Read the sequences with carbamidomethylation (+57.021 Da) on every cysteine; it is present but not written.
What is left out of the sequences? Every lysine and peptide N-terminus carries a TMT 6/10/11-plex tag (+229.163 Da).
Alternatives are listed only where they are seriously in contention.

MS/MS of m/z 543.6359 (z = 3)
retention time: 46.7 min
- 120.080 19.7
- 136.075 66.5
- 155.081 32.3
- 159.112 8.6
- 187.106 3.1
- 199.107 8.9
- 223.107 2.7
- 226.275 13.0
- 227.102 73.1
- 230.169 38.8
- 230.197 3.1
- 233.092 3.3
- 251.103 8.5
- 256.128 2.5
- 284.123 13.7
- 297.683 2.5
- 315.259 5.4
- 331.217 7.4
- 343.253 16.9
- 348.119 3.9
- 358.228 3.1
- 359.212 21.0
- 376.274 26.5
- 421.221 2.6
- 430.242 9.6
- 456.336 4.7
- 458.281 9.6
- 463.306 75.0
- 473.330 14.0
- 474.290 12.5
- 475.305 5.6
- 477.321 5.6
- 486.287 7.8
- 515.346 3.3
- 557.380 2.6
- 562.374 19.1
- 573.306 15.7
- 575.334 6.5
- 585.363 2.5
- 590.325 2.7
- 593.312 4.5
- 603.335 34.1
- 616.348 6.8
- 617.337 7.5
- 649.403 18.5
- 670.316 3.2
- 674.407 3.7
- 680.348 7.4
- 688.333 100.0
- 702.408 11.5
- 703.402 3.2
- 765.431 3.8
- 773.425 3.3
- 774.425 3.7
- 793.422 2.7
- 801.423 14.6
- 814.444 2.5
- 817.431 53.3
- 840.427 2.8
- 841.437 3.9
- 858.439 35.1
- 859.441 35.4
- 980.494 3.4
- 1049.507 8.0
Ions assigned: y(2) 463.306 | immonium Y 136.075 | b(5) 817.431 | whole tag 230.169 | b(3) 603.335 | y(1) 376.274 | y(3) 562.374 | y(4) 649.403 | b(1) 343.253 | b(2) 474.290 | b(4) 702.408 | b(7)-H2O 1049.507 | a(1) 315.259 | a(4) 674.407 | b(6) 980.494
Best match: IMEVDYSVSK (very strong)
PTMs: only the fixed ones; Molecular formula: C67[13C]8H123N13[15N]2O22S; Mass error: -2.3 ppm; Explained intensity: 41%; Bond coverage: 9 of 9; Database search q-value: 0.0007; Protein match: Insulin-like growth factor 2 mRNA-binding protein 2 (IGF2BP2, Q9Y6M1); Position in protein: 68-77; Species: Homo sapiens; Precursor neutral mass: 1627.886 Da; Order taken from the database: none

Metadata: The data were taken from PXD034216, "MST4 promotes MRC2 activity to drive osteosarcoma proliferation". The sample analysed here came from Homo sapiens. Digestion was done with trypsin. Spectra from Orbitrap Fusion, fragmentation method HCD.